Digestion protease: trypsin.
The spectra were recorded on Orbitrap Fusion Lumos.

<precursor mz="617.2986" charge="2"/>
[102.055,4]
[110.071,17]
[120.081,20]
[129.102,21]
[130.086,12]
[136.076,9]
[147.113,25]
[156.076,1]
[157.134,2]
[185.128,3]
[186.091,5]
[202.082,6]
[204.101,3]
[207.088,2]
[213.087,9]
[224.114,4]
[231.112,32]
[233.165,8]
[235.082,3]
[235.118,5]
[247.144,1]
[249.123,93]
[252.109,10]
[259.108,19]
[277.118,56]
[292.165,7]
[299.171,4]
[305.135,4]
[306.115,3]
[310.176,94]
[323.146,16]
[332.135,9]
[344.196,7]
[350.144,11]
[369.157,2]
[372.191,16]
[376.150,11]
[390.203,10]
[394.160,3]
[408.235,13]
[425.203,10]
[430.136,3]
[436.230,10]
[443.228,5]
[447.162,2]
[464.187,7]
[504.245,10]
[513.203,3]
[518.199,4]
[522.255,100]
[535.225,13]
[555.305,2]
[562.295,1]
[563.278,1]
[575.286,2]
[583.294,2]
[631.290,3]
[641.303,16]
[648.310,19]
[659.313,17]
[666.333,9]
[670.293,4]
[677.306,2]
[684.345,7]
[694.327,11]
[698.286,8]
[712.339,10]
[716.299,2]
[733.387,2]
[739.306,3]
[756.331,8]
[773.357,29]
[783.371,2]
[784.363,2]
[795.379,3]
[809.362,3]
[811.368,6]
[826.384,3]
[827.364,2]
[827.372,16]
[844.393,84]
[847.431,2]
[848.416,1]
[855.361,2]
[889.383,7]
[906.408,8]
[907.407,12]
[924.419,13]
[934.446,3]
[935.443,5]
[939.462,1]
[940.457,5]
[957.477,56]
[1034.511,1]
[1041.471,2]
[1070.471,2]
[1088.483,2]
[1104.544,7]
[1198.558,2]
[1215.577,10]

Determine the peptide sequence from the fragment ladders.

For precursor m/z 617.2986 and charge 2+: neutral mass 1232.583 Da.

y fragments, read from the C-terminus, starting with one water and one proton (19.018):
y1 147.113: +128.095 = K
y2 310.176: +163.063 = Y
y3 425.203: +115.027 = D
y4 522.255: +97.052 = P
y5 659.313: +137.058 = H
y6 773.357: +114.044 = N
y7 844.393: +71.036 = A
y8 957.477: +113.084 = L/I
y9 1104.544: +147.067 = F
Delta (MH+ - last y): 129.05 = E

Series: b; read from: N-terminus; start: a proton (1.007):
b2 277.118: +276.111 = perhaps E + F (order unknown)
b3 390.203: +113.085 = L/I
b5 575.286: +185.083 = perhaps A + N, or G + Q (order unknown)
b6 712.339: +137.053 = H
b8 924.419: +212.080 = perhaps D + P (order unknown)
What remains between the final b ion and the whole peptide (MH+, less water)? 291.16 = perhaps K + Y (order unknown)

Peptide matched to the spectrum: EFIANHPDYK, computed mass 1232.583 Da. Note that the steps do not separate L from I.

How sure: very strong, 99%
Fragment annotation: 102.055 [a1], 110.071 [immonium H], 120.081 [immonium F], 129.102 [y1-H2O], 130.086 [y1-NH3], 136.076 [immonium Y], 147.113 [y1], 157.134 [internal-IA-CO], 185.128 [internal-IA], 213.087 [internal-PD], 224.114 [internal-NH-CO], 235.118 [internal-HP], 249.123 [a2], 252.109 [internal-NH], 259.108 [b2-H2O], 277.118 [b2], 292.165 [y2-H2O], 299.171 [internal-IAN], 310.176 [y2], 323.146 [internal-ANH], 350.144 [internal-HPD], 372.191 [b3-H2O], 376.150 [internal-PDY], 390.203 [b3], 425.203 [y3], 436.230 [internal-IANH], 443.228 [b4-H2O], 464.187 [internal-NHPD], 504.245 [y4-H2O], 522.255 [y4], 575.286 [b5], 641.303 [y5-H2O], 659.313 [y5], 684.345 [a6], 694.327 [b6-H2O], 712.339 [b6], 756.331 [y6-NH3], 773.357 [y6], 826.384 [y7-H2O], 827.364 [y7-NH3], 844.393 [y7], 906.408 [b8-H2O], 924.419 [b8], 939.462 [y8-H2O], 940.457 [y8-NH3], 957.477 [y8], 1104.544 [y9]